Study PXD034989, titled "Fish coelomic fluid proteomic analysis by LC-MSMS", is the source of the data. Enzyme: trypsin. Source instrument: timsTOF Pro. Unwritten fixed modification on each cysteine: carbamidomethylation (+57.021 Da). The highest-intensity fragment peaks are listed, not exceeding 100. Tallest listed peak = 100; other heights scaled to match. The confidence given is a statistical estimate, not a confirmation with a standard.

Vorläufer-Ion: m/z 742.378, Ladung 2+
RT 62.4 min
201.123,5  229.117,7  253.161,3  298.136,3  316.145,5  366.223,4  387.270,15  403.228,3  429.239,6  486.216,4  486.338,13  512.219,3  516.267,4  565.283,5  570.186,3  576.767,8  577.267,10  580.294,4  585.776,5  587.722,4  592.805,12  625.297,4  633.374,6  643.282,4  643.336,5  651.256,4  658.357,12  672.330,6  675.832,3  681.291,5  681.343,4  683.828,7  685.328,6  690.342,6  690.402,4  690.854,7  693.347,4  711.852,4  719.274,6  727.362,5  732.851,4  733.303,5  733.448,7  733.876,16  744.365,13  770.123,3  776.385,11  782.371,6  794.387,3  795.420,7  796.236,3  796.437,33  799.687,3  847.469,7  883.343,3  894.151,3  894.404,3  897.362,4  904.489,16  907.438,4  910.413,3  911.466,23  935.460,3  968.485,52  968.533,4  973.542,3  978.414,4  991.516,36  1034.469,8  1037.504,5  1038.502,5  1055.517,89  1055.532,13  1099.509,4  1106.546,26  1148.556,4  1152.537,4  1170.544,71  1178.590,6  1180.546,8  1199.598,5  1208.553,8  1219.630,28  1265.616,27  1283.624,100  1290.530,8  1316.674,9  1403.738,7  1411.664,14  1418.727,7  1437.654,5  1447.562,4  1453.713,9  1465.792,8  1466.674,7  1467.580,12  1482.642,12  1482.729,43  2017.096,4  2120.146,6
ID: TVLDSGDYM[+15.9949]VVLR
Confidence: near certain, 99%
Mods: oxidation on M9; Formula: C64H106N16O22S; Calculated mass: 1482.7388 Da; Share of listed intensity explained: 55%; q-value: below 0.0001; Neutral mass: 1482.741 Da; Order not shown by the fragments: T1-V2, V11-R13
Fragment matches: 1283.624 [y11] | 1055.517 [y9] | 1170.544 [y10] | 968.485 [y8] | 991.516 [y9-CH4SO] | 796.437 [y6] | 1219.630 [y11-CH4SO] | 1265.616 [y11-H2O] | 1106.546 [y10-CH4SO] | 911.466 [y7] | 904.489 [y8-CH4SO] | 387.270 [y3] | 486.338 [y4] | 577.267 [y10-NH3²⁺] | 576.767 [y10-H2O²⁺] | 229.117 [internal LD] | 847.469 [y7-CH4SO] | 633.374 [y5] | 1037.504 [y9-H2O] | 1038.502 [y9-H2O M+1] | 585.776 [y10²⁺] | 201.123 [b2] | 1152.537 [y10-H2O] | 516.267 [b5]